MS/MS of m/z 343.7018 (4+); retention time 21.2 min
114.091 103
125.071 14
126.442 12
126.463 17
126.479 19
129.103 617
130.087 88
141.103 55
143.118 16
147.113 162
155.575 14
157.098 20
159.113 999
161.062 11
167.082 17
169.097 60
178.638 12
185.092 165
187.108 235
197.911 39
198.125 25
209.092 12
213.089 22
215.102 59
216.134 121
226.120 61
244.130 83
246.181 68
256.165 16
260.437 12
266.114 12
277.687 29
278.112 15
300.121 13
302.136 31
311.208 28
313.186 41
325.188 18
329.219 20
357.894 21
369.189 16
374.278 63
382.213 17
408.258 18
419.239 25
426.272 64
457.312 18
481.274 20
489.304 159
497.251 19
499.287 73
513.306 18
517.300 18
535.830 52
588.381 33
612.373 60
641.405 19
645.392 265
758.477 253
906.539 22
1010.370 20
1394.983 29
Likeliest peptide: SVDPSKLGVDKVK
Estimated confidence: 0.99
Mass error: +0.8 ppm | Matched intensity: 80% | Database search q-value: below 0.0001 | Organism: Sordaria macrospora | Order taken from the database: S1-V2, P4-K6, G8-V9
Ion assignments: 129.103 y1-18, 130.087 y1-17, 147.113 y1, 157.098 int(GV), 159.113 a2, 167.082 int(PS-18), 169.097 b2-18, 185.092 int(PS), 187.108 b2, 198.125 int(SK-18), 213.089 int(DP), 215.102 int(VD), 216.134 int(SK), 244.130 int(DK), 246.181 y2, 300.121 int(DPS), 302.136 b3, 311.208 int(SKL-18), 313.186 int(PSK), 329.219 int(SKL), 374.278 y3, 426.272 int(PSKL), 489.304 y4, 535.830 y10^2, 645.392 y6, 758.477 y7

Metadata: Biological source: Sordaria macrospora. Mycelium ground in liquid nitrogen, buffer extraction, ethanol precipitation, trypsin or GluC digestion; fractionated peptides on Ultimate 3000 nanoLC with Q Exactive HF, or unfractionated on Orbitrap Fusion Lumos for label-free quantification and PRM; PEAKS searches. Experimental condition: strain: R19027 (wild type); genotype: wild type; genome: PRJNA391581; material: mycelium; time: 7 days; medium: BMM liquid medium; method: trypsin digestion, pH 8. Digestion enzyme: trypsin.